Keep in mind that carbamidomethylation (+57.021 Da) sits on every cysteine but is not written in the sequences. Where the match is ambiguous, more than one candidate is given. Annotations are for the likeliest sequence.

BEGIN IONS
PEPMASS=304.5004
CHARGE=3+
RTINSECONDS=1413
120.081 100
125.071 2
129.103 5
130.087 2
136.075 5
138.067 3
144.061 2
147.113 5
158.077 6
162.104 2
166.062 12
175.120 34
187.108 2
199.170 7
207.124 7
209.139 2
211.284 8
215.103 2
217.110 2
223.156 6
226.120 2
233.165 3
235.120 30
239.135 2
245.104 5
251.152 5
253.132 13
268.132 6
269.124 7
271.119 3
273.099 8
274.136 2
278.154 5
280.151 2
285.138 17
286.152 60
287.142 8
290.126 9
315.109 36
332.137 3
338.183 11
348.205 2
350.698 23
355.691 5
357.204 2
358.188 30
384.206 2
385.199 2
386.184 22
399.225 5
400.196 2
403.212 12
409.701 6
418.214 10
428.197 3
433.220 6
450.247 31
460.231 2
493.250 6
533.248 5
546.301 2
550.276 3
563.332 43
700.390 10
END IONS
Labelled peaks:
175.120: y1 +R
450.247: y3 +FQ
563.332: y4 +L
700.390: y5 +H
350.698: y5 2+
399.225: y6 2+ +P
286.152: y2-NH3
433.220: y3-NH3
546.301: y4-NH3
332.137: b3-NH3
207.124: internal PH-CO
223.156: internal HL-CO
235.120: internal PH
251.152: internal HL
348.205: internal PHL
120.081: imm(F)
Peptide: NPHLFQR (99%)
PTMs: none; Chemical formula: C41H62N14O10; Calculated mass: 910.4773 Da; Cleavages seen: 5 of 6; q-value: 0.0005; From protein: Integration host factor subunit beta (ihfB, Q57FM3); Taxon: Brucella abortus; Measured neutral mass: 910.479 Da; Order not shown by the fragments: F5-Q6

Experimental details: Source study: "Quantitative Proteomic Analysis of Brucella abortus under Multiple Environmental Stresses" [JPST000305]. Organism: Brucella abortus. Sample details: strain: 104-M; material: cells. Digestion of the proteins employed trypsin. Acquisition was done on Q Exactive.